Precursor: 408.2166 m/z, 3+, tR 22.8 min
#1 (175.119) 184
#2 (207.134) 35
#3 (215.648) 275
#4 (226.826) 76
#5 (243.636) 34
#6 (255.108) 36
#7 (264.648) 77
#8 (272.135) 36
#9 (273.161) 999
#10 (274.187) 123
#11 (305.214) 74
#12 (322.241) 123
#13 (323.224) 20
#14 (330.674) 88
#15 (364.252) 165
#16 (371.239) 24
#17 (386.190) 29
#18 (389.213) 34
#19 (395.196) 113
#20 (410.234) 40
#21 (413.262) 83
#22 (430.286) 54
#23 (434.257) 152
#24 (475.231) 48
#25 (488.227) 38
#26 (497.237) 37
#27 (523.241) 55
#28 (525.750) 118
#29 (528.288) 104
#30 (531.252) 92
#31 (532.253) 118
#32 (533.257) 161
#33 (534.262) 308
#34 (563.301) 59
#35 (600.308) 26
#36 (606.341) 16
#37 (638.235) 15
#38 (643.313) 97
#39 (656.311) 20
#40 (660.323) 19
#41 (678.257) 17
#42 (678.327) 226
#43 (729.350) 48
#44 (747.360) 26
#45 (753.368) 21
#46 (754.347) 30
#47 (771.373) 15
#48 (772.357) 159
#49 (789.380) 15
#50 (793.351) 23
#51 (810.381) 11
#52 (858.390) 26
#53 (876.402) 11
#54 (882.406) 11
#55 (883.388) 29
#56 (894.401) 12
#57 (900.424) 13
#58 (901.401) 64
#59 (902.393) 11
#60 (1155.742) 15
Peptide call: (tmtpro)-EEDDRVR 0.99
Modified residues: a TMTpro tag on the N-terminus | Chemical formula: C43[13C]7H84N14[15N]2O19 | Theoretical neutral mass: 1221.6274 Da | Explained intensity: 62% | Bonds covered: 6 of 6 | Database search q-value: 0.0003 | Neutral mass: 1221.628 Da
Fragment annotation: 175.119: y1; 207.134: y3-NH3++; 215.648: y3++; 264.648: y4-NH3++; 272.135: internal-DR; 273.161: y4++; 274.187: y2; 305.214: cleaved tag; 330.674: y5++; 386.190: y6-H2O++; 395.196: y6++; 413.262: y3-NH3; 430.286: y3; 434.257: b1; 475.231: b5++; 528.288: y4-NH3; 563.301: b2; 643.313: y5-NH3; 678.327: b3; 771.373: y6-H2O; 772.357: y6-NH3; 789.380: y6; 793.351: b4

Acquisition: Digest: trypsin. The mass spectrometer was Orbitrap Fusion Lumos.